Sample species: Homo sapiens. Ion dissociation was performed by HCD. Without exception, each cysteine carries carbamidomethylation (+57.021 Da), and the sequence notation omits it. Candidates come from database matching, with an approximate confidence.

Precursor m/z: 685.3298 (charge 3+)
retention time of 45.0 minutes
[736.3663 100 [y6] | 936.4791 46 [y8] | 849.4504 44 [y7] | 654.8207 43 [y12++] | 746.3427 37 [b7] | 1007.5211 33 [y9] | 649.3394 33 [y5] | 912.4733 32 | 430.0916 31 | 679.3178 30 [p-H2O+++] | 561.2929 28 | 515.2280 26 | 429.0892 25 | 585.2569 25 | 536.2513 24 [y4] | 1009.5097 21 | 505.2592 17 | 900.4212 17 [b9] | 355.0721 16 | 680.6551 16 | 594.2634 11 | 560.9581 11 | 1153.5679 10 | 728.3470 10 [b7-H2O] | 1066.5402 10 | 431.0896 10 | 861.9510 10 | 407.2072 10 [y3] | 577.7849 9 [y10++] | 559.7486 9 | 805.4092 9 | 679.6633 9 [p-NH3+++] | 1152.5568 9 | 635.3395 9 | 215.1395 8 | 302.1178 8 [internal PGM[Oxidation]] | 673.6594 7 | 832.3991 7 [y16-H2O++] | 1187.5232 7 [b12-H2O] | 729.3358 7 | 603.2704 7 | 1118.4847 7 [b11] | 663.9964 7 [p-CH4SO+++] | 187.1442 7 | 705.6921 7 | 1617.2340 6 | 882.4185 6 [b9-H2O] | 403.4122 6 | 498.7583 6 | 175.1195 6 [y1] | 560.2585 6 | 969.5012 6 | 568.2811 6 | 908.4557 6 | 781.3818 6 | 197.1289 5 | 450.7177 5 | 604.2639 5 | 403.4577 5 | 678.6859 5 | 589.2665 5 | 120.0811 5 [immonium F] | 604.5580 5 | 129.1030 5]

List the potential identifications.
FPQQSGTPGM[Oxidation]ASLSLETMR
Estimated confidence: secure
Alternatives: none

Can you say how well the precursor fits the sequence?
Theory gives m/z 685.3276; the error is then +3.3 ppm.